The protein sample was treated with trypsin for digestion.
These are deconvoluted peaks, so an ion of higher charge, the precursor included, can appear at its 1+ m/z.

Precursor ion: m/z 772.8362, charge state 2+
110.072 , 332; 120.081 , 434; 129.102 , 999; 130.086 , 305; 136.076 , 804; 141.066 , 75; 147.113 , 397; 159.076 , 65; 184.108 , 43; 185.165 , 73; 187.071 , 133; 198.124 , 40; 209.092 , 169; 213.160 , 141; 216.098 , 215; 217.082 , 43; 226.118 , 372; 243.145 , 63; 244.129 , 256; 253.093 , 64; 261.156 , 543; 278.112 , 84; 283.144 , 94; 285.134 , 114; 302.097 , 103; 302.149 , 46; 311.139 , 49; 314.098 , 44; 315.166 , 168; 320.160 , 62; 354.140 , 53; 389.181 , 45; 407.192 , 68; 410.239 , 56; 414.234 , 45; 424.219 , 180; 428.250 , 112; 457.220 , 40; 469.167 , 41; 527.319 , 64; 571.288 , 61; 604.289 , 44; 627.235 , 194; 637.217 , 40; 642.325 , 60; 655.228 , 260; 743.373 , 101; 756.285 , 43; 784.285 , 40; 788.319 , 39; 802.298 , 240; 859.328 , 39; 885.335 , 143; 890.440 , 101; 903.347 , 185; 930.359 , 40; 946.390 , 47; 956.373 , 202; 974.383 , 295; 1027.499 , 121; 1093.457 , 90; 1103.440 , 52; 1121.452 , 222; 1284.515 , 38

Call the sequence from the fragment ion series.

The precursor sits at m/z 772.8362 with charge 2+, so the neutral mass is 1543.658 Da.

Reading the y ions from the C-terminus, with water plus a proton (19.018) as the start:
y1 147.113: +128.095 = K
y2 261.156: +114.043 = N
y3 424.219: +163.063 = Y
y4 571.288: +147.069 = F
y5 642.325: +71.037 = A
y6 743.373: +101.048 = T
y7 890.440: +147.067 = F
y8 1027.499: +137.059 = H
Remainder from the last y ion to MH+: 517.17 = an open gap

Take a proton (1.007) as the start and read the b series from the N-terminus:
b 187.071: +186.064 = a mass that would fit W, or A + D, or E + G
b 302.097: +115.026 = D
b 655.228: +353.131 = an open gap
b 802.298: +147.070 = F
b 903.347: +101.049 = T
b 974.383: +71.036 = A
b 1121.452: +147.069 = F
b 1284.515: +163.063 = Y
End of the b ladder to MH+ - H2O: 242.14 = a mass that would fit E + L/I, or K + N

From b 302.097, y 1027.499 and the neutral mass: 216.08 = a mass that would fit D + T, or E + S

Sequence with mass gaps: <gap 186.064>D<gap 216.08>HFTAFYNK.

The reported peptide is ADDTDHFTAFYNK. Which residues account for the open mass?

AD weighs 186.064, for the gap of 186.064.
TD weighs 216.075, for the gap of 216.08.
Whole peptide: calculated 1543.658 Da, measured 1543.658.

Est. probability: 99%
Peak assignments: 147.113: y1; 261.156: y2; 424.219: y3; 571.288: y4; 642.325: y5; 743.373: y6; 890.440: y7; 1027.499: y8; 187.071: b2; 302.097: b3; 655.228: b6; 802.298: b7; 903.347: b8; 974.383: b9; 1121.452: b10; 1284.515: b11; 129.102: y1-H2O; 130.086: y1-NH3; 243.145: y2-H2O; 244.129: y2-NH3; 407.192: y3-NH3; 637.217: b6-H2O; 784.285: b7-H2O; 885.335: b8-H2O; 956.373: b9-H2O; 1103.440: b10-H2O; 159.076: a2; 627.235: a6; 946.390: a9; 1093.457: a10; 217.082: int DT; 253.093: int DH; 278.112: int YN; 283.144: int FY-CO; 285.134: int HF; 302.149: int FTA-H2O; 311.139: int FY; 320.160: int FTA; 354.140: int TDH; 457.220: int HFTA; 469.167: int DTDH; 110.072: H immonium; 120.081: F immonium; 136.076: Y immonium